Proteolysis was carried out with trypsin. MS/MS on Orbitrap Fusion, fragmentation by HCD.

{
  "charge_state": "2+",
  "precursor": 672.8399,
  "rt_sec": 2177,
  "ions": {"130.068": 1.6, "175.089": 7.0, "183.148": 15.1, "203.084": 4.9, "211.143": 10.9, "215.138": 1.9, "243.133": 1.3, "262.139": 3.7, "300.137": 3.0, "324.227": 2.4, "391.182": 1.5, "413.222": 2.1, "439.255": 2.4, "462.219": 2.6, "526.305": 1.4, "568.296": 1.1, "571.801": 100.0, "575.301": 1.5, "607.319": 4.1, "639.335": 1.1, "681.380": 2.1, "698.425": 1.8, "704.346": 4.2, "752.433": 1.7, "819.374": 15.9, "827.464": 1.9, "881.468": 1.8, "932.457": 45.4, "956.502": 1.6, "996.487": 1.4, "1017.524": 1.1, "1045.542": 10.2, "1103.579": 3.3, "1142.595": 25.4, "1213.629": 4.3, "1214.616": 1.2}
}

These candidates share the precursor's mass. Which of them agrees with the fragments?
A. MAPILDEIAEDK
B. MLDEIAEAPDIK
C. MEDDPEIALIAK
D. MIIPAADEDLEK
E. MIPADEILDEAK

A - MAPILDEIAEDK.

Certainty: firm
Assigned peaks: a(2) at 175.089, int PI-CO at 183.148, b(2) at 203.084, int PI at 211.143, int EI-CO at 215.138, int EI at 243.133, y(2) at 262.139, b(3) at 300.137, int PIL at 324.227, y(3) at 391.182, b(4) at 413.222, int PILD at 439.255, y(4) at 462.219, b(5) at 526.305, int PILDE at 568.296, y(10)^2 at 571.801, y(5) at 575.301, y(11)^2 at 607.319, int PILDEI at 681.380, y(6) at 704.346, y(7) at 819.374, y(8) at 932.457, y(9) at 1045.542, y(10) at 1142.595, y(11) at 1213.629